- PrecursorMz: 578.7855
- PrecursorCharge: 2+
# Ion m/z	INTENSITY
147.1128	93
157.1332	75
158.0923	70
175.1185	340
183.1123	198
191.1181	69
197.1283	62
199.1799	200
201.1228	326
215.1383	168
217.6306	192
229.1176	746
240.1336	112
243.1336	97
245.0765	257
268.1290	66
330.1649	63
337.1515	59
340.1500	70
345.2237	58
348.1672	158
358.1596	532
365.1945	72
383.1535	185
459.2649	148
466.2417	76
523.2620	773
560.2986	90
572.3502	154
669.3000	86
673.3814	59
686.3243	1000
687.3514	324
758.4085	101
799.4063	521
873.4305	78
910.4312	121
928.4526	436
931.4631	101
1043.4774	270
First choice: LDELYGTW[Trp->Kynurenin]R
Assignment confidence: fairly high
Also possible: none found
Formula: C52H77N13O17
Matched intensity: 72%
Bonds covered: 8 of 8
From protein: Large ribosomal subunit protein uL4 (RPL4, P36578)
Species: Homo sapiens
Neutral mass: 1155.556 Da
Order taken from the database: none
Ion assignments: 175.1185 -> y1 +R | 365.1945 -> y2 +W[Trp->Kynurenin] | 466.2417 -> y3 +T | 523.2620 -> y4 +G | 686.3243 -> y5 +Y | 799.4063 -> y6 +L | 928.4526 -> y7 +E | 1043.4774 -> y8 +D | 229.1176 -> b2 +LD | 358.1596 -> b3 +E | 158.0923 -> y1-NH3 | 348.1672 -> y2-NH3 | 669.3000 -> y5-NH3 | 910.4312 -> y7-H2O | 340.1500 -> b3-H2O | 201.1228 -> a2 | 330.1649 -> a3 | 215.1383 -> EL-CO internal | 243.1336 -> EL internal | 245.0765 -> DE internal

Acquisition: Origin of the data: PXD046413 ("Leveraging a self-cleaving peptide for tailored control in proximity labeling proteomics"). Organism(s): Homo sapiens. Experimental condition: material: cells; extract: streptavidin pull-down of biotinylated proteins. Digestion: trypsin. Tandem mass spectra were obtained on Q Exactive HF. Charge deconvolution was applied to those fragments whose charge was readable.